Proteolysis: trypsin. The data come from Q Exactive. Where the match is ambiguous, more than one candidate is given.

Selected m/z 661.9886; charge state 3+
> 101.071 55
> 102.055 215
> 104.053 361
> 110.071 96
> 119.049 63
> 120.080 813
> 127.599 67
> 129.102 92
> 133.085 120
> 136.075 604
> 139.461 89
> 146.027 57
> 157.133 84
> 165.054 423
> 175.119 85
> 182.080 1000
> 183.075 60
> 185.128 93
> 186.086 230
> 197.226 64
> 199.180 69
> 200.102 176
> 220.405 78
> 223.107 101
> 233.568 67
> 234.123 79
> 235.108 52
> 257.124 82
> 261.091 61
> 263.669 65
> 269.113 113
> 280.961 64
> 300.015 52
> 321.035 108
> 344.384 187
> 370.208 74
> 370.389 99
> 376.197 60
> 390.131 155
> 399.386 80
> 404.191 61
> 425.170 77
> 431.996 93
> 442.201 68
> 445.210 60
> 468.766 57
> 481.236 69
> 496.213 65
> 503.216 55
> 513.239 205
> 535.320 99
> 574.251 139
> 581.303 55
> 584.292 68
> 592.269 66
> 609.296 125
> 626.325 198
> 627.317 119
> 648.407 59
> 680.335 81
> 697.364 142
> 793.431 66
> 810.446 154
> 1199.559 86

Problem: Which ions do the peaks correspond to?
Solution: 182.080 y(1) +Y, 269.113 y(2) +S, 200.102 b(2) +AQ, 442.201 b(4) +QN, 513.239 b(5) +A, 626.325 b(6) +I, 697.364 b(7) +A, 810.446 b(8) +L, 1199.559 b(11) +MEE, 183.075 b(2)-NH3, 425.170 b(4)-NH3, 496.213 b(5)-NH3, 609.296 b(6)-NH3, 680.335 b(7)-NH3, 793.431 b(8)-NH3, 157.133 internal-AI-CO, 185.128 internal-AI, 186.086 internal-NA, 235.108 internal-FS, 257.124 internal-QQ, 261.091 internal-ME, 370.208 internal-NAIA, 390.131 internal-MEE, 404.191 internal-AANF, 445.210 internal-ALME, 503.216 internal-LMEE, 101.071 imm. Q, 102.055 imm. E, 104.053 imm. M, 120.080 imm. F, 136.075 imm. Y

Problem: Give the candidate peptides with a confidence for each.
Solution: AQQNAIALMEEIAANFSY - 0.99